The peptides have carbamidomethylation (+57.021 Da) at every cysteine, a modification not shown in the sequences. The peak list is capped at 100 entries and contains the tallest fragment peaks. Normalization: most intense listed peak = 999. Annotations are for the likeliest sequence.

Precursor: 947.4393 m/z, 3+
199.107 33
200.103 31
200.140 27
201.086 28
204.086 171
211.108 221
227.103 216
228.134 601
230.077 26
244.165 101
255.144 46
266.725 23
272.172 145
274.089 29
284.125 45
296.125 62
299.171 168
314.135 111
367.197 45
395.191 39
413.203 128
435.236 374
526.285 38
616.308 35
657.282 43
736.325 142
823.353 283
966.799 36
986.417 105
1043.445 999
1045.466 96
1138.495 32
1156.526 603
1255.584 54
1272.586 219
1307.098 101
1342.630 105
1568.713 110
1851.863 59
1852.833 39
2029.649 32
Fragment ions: [(199.107, "int. PE-CO"), (200.103, "int. QA"), (200.140, "a2"), (201.086, "int. AE"), (211.108, "b2-NH3"), (227.103, "int. PE"), (228.134, "b2"), (230.077, "int. ND"), (255.144, "y2-NH3"), (272.172, "y2"), (284.125, "int. GPE"), (296.125, "int. PES-H2O"), (299.171, "b3"), (314.135, "int. PES"), (413.203, "int. PESV"), (435.236, "y3"), (526.285, "int. PESVI"), (657.282, "b6"), (736.325, "y6"), (823.353, "y7"), (986.417, "y8"), (1043.445, "y9"), (1156.526, "y10"), (1255.584, "y11"), (1272.586, "b12"), (1307.098, "y24^2"), (1342.630, "y12"), (1568.713, "y14")]
Assignment: VQAENDFGKGPEPESVIGYSGEDYPR
Confidence: 99%
Theoretical neutral mass: 2839.2937 Da
Backbone bonds with an ion: 13 of 25
Measured neutral mass: 2839.296 Da

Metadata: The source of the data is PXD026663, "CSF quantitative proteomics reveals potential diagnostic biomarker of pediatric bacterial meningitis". In terms of species, the sample is from Homo sapiens. Sample conditions: material: cerebrospinal fluid. Cleaved with trypsin. MS used: Q Exactive. Note that fragments of known charge are reported as if singly charged.